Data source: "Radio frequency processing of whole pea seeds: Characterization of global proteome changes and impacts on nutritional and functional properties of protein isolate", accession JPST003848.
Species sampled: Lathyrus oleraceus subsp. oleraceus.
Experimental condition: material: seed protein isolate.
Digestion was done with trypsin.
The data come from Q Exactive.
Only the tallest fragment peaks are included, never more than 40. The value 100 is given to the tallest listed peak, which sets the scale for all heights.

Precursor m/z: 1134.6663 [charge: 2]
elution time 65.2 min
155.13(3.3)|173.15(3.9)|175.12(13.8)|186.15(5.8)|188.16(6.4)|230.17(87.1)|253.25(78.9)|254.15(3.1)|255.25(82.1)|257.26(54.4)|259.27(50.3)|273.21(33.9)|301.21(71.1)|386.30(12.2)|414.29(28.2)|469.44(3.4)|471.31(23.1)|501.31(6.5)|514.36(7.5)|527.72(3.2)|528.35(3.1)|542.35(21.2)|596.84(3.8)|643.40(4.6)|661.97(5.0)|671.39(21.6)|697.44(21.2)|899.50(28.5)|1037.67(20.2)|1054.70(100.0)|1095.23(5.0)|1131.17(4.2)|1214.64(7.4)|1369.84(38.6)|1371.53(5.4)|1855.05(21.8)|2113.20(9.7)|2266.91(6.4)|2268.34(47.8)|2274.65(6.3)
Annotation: {"175.12": "y1", "230.17": "tag ion", "254.15": "PVG internal", "273.21": "a1", "301.21": "b1", "386.30": "a2", "414.29": "b2", "471.31": "b3", "501.31": "y5", "514.36": "a4", "542.35": "b4", "643.40": "a5", "671.39": "b5", "697.44": "y7", "899.50": "b7", "1037.67": "y8-NH3", "1054.70": "y8", "1214.64": "b10", "1369.84": "y11", "1855.05": "y16", "2268.34": "parent"}
Possible identities: {"(+229.16)-AIGAELDLSDK(+229.16)PVGLGVR": 0.99}
Mods: a TMT 6/10/11-plex tag on the N-terminus and a TMT 6/10/11-plex tag on K11 | Formula: C95[13C]8H176N24[15N]2O30 | Monoisotopic mass: 2267.3255 Da | Explained intensity: 65% | Bonds covered: 10 of 17 | Protein match: Glutaredoxin-dependent peroxiredoxin (KIW84_031438, A0A9D5AXF8) | Precursor neutral mass: 2267.318 Da